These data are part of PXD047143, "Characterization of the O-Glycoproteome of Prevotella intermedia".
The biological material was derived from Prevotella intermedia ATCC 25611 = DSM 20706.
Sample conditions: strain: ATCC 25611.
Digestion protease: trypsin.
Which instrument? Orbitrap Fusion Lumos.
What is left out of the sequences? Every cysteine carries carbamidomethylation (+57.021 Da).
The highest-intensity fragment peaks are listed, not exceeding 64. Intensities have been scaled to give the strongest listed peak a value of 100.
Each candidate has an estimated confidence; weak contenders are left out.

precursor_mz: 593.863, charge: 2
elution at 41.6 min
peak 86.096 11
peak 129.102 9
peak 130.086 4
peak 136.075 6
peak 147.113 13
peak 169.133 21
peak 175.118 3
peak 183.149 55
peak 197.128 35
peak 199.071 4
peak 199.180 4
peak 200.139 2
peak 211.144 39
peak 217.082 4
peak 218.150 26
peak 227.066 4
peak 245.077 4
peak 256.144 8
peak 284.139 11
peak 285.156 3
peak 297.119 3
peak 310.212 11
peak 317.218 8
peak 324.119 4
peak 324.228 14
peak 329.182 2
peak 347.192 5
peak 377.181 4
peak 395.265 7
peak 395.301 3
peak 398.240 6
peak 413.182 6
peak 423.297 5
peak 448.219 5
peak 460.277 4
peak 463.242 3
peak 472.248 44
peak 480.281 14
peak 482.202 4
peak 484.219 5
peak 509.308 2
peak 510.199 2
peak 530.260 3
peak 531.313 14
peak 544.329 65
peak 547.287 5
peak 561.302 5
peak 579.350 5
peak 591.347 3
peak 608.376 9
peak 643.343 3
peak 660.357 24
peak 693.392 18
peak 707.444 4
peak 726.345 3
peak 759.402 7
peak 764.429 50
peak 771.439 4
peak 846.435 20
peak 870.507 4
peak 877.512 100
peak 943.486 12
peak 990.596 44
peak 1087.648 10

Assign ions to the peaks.
86.10 is immonium L/I, 129.10 is y1-H2O, 130.09 is y1-NH3, 136.08 is immonium Y, 147.11 is y1, 169.13 is a2, 183.15 is int PI-CO, 197.13 is b2, 200.14 is y2-H2O, 211.14 is int PI, 218.15 is y2, 285.16 is int ANV, 310.21 is b3, 317.22 is y3, 324.23 is int PIL, 377.18 is int NVY, 395.27 is int PILA, 395.30 is a4, 398.24 is int LANV, 423.30 is b4, 448.22 is int ANVY, 480.28 is y4, 509.31 is int PILAN, 544.33 is y10^2, 579.35 is y5, 591.35 is b6-NH3, 608.38 is b6, 693.39 is y6, 707.44 is b7, 764.43 is y7, 870.51 is b8, 877.51 is y8, 990.60 is y9, 1087.65 is y10

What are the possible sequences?
VPILANVYVAK - high, 99%